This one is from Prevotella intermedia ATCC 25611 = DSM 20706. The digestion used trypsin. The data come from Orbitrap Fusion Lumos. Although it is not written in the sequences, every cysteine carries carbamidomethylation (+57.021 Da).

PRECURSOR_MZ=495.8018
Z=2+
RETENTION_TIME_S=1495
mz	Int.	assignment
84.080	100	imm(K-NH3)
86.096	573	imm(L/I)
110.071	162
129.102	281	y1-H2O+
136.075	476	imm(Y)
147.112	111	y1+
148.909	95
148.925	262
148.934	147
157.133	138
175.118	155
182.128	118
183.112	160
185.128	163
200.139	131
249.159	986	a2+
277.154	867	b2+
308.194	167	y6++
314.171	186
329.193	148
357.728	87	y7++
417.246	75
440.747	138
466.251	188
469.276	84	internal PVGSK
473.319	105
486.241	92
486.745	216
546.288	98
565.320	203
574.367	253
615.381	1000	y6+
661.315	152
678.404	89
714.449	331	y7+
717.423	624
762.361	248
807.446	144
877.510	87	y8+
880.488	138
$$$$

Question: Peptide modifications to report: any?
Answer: No, none.

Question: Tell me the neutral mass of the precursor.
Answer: 989.589 Da, obtained as 2 × (m/z − 1.00728).

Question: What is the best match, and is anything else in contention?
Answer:
1. LYVPVGSKK	secure
Another precursor seems to contribute: LAEIVHPGR (2+, m/z 496.29): 175.118 y1+, 185.128 b2+, 314.171 b3+, 329.193 y3+, 466.251 y4+, 565.320 y5+, 678.404 y6+, 807.446 y7+